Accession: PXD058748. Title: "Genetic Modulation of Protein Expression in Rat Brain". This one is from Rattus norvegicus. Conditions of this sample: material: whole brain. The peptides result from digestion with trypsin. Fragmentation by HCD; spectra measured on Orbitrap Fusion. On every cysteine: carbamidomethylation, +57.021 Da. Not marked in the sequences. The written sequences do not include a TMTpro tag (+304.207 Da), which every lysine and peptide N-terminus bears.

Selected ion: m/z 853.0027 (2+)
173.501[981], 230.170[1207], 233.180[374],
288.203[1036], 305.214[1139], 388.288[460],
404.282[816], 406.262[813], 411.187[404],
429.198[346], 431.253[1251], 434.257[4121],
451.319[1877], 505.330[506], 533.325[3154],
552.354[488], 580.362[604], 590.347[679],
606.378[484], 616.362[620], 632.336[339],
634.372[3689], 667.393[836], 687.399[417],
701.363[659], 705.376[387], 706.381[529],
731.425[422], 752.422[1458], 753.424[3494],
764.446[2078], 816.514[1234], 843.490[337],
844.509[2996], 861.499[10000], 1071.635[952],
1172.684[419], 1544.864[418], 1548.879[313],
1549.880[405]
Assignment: EVTPLPPSEK (near certain)
PTMs: only the fixed ones | Elemental formula: C65[13C]14H131N13[15N]4O23 | Mass error: -2.7 ppm | Species: Rattus norvegicus | Observed mass: 1703.991 Da
Annotated peaks: 861.499 is y5+; 434.257 is b1+; 634.372 is b3+; 533.325 is b2+; 844.509 is b5+; 764.446 is y4+; 451.319 is y1+; 431.253 is y5++; 816.514 is a5+; 305.214 is tag ion; 1071.635 is y7+; 667.393 is y3+; 406.262 is a1+; 616.362 is b3-H2O+; 580.362 is y2+; 505.330 is a2+; 606.378 is a3+; 731.425 is b4+; 1172.684 is y8+; 411.187 is int. PPSE; 843.490 is y5-H2O+